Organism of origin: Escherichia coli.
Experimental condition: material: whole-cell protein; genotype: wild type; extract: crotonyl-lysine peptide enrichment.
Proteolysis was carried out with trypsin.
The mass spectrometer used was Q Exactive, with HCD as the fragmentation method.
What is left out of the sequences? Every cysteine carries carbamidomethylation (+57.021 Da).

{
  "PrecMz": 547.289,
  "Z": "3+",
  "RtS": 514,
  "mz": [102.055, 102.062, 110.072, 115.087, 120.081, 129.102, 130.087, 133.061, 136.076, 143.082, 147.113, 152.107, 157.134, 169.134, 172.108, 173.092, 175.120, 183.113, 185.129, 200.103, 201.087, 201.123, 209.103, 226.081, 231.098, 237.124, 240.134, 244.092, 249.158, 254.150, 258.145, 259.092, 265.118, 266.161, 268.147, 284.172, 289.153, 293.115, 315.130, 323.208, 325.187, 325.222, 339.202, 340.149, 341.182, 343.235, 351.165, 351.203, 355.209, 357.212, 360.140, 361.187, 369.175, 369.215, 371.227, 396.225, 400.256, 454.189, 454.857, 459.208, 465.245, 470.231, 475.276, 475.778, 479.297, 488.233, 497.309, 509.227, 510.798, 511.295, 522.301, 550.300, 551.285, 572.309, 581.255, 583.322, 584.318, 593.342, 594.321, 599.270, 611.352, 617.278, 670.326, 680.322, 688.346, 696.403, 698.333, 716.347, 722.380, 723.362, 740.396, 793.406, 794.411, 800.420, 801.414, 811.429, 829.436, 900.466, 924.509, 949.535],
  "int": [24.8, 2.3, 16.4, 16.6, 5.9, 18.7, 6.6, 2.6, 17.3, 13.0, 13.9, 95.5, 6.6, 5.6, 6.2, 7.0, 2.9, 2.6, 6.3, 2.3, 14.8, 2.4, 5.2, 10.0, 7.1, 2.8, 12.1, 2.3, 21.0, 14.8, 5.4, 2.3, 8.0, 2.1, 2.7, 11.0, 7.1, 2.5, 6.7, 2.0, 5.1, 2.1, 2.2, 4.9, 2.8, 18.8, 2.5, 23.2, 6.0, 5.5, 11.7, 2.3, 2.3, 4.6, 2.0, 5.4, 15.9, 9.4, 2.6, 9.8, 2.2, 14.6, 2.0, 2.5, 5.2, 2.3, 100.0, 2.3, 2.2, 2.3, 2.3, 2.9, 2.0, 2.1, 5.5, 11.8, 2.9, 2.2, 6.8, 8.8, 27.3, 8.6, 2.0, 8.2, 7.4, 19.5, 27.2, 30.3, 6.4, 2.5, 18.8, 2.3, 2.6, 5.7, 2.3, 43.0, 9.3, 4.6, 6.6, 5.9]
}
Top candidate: EKTEEVIAENPGK[+68.0262]K
How sure: confident
Mods: crotonylation on K13
Molecular formula: C71H118N18O26
Calculated mass: 1638.8465 Da
Intensity explained: 61%
Backbone bonds with an ion: 11 of 13
Source protein: 6-phosphogluconate dehydrogenase, decarboxylating (gnd, P00350)
Taxon: Escherichia coli
Precursor neutral mass: 1638.845 Da
Fragment ions: y(4) at 497.309, y(7) at 811.429, b(6) at 716.347, y(5) at 611.352, b(6)-H2O at 698.333, a(1) at 102.055, int(PGK[+68.0262]) at 351.203, y(4)^2 at 249.158, y(2) at 343.235, y(6) at 740.396, y(1)-H2O at 129.102, y(3) at 400.256, int(GK[+68.0262]) at 254.150, int(AE) at 201.087, b(4)-H2O at 470.231, y(1) at 147.113, b(2)-H2O at 240.134, int(TEE) at 360.140, int(EN-H2O) at 226.081, int(TEEV) at 459.208, b(7) at 829.436, b(5)-H2O at 599.270, b(5) at 617.278, int(TE) at 231.098, int(AE-CO) at 173.092, y(5)-NH3 at 594.321, int(AEN) at 315.130, int(IA-CO) at 157.134, y(1)-NH3 at 130.087, y(8) at 924.509, y(6)-H2O at 722.380, int(IA) at 185.129, b(2) at 258.145, y(4)-H2O at 479.297, b(8) at 900.466, b(3)-H2O at 341.182, y(7)-NH3 at 794.411, y(6)-NH3 at 723.362, b(4) at 488.233, int(EE) at 259.092, int(EN) at 244.092, int(NPGK[+68.0262]) at 465.245, y(2)-H2O at 325.222